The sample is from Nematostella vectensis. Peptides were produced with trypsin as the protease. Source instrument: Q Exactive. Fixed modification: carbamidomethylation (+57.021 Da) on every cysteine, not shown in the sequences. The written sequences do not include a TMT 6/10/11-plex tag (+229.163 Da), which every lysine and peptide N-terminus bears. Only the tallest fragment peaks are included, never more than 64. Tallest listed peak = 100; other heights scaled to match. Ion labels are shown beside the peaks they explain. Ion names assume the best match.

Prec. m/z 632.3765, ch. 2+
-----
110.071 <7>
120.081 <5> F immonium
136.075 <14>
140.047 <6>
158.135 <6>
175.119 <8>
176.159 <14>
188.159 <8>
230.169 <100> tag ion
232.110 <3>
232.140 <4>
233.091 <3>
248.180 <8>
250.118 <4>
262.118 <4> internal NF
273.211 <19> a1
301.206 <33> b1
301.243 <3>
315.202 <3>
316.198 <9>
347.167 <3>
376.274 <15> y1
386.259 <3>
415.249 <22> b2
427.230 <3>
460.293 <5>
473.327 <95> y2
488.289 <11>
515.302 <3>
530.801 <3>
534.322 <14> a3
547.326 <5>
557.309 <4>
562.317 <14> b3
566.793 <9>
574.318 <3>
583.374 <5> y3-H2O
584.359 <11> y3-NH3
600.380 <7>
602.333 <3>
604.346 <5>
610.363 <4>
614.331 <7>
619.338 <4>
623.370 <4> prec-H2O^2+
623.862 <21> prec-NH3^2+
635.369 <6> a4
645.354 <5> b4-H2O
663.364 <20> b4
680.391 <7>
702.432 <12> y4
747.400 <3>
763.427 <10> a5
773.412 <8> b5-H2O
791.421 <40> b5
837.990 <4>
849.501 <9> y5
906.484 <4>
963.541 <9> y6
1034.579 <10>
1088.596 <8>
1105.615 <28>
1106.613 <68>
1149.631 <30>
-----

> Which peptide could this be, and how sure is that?
ANFTQPK [almost certain]

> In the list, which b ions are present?
b1, b2, b3, b4 and b5.

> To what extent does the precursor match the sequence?
The mass error is -0.3 ppm, as the calculated m/z is 632.3767.

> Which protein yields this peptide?
Aminotransferase class I/classII large domain-containing protein (NEMVEDRAFT_v1g246349, A7SNC9), residues 126 to 132.

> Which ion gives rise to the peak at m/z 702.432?
The signal at m/z 702.432 is annotated y4: the last 4 residues (TQPK), charge 1+.